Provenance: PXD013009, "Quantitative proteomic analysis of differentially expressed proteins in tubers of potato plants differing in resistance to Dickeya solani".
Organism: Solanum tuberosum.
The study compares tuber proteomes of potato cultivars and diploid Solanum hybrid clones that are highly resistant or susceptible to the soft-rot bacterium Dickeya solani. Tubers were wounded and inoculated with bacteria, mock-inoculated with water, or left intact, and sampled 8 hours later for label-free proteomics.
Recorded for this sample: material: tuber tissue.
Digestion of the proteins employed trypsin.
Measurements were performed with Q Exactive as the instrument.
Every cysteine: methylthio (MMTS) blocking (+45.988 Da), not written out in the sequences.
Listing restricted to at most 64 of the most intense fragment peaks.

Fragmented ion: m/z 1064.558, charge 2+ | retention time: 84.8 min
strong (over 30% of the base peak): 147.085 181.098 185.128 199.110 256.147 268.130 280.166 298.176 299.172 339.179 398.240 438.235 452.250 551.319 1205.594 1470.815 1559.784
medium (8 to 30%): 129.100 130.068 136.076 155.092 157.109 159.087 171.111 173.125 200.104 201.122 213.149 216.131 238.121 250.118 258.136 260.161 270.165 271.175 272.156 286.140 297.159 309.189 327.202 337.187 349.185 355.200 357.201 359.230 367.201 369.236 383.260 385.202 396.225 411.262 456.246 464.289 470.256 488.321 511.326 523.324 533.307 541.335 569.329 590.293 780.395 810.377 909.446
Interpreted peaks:
136.08: immonium Y
185.13: b2
268.13: internal-SPT-H2O
280.17: internal-PTV-H2O
286.14: internal-SPT
298.18: internal-PTV
299.17: internal-AQV
355.20: internal-TVPG
396.23: internal-VPAQ
452.25: b5-H2O
470.26: b5
541.34: a6
551.32: b6-H2O
569.33: b6
590.29: y4
780.40: y14++
810.38: y6
909.45: y7
1205.59: y10
1559.78: y14
Putative IDs: {"IASPTVPGTVPAQVGYWQEK": 0.90}
Elemental formula: C98H150N24O29; Calculated monoisotopic mass: 2127.1001 Da; Precursor neutral mass: 2127.101 Da; Residues the ladder does not order: I1-A2, S3-T5, P7-V10, P11-Q13, G15-Y16, W17-K20